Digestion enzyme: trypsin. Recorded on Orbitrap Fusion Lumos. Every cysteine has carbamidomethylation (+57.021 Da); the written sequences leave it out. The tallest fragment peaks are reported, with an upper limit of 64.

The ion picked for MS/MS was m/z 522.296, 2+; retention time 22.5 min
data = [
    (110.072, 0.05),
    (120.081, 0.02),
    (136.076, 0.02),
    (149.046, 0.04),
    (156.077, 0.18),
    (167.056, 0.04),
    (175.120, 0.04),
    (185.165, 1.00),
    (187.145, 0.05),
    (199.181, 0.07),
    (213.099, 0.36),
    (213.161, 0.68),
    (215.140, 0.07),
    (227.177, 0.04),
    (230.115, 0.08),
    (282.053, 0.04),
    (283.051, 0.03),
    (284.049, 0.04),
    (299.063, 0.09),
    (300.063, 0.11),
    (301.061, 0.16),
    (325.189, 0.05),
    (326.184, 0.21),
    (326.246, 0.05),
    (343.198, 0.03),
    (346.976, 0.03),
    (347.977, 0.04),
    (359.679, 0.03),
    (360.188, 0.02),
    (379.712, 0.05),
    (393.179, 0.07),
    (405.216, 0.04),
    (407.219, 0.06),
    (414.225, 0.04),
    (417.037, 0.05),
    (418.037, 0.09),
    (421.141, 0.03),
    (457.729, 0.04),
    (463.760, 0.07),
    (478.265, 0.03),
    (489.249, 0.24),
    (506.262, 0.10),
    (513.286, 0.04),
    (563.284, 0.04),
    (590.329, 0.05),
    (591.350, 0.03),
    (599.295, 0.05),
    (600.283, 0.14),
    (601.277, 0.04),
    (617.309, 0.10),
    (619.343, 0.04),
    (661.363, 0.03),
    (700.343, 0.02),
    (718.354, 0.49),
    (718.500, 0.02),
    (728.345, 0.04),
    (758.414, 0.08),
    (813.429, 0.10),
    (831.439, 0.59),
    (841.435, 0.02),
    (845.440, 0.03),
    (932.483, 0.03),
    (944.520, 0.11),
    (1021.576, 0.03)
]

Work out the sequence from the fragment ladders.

Precursor: m/z 522.296; charge: 2+; neutral mass: 1042.577 Da.

From a start of water plus a proton (19.018), the y ions read from the C-terminal end:
y1 156.077: +137.059 = H
y2 213.099: +57.022 = G
y3 326.184: +113.085 = L/I
y4 489.249: +163.065 = Y
y5 617.309: +128.060 = Q
y6 718.354: +101.045 = T
y7 831.439: +113.085 = L/I
y8 944.520: +113.081 = L/I
The whole peptide (MH+) lies 99.06 above the last y ion, matching V

b ladder from the N-terminus, baseline proton = 1.007:
b2 213.161: +212.154 = a gap that may be L/I + V (this step gives no order)
b3 326.246: +113.085 = L/I

The peptide assignment is VLLTQYLGH, for which the calculated mass is 1042.581 Da. Telling L from I takes more than these masses.

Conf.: 99%
Explained peaks:
156.077	y1
213.099	y2
326.184	y3
489.249	y4
617.309	y5
718.354	y6
359.679	y6++
831.439	y7
944.520	y8
213.161	b2
326.246	b3
600.283	y5-NH3
700.343	y6-H2O
813.429	y7-H2O
407.219	y7-H2O++
463.760	y8-H2O++
185.165	a2
187.145	int(LT-CO)
199.181	int(LL-CO)
215.140	int(LT)
227.177	int(LL)
230.115	int(TQ)
325.189	int(LTQ-H2O)
343.198	int(LTQ)
393.179	int(TQY)
405.216	int(QYL)
506.262	int(LTQY)
110.072	Imm-H
136.076	Imm-Y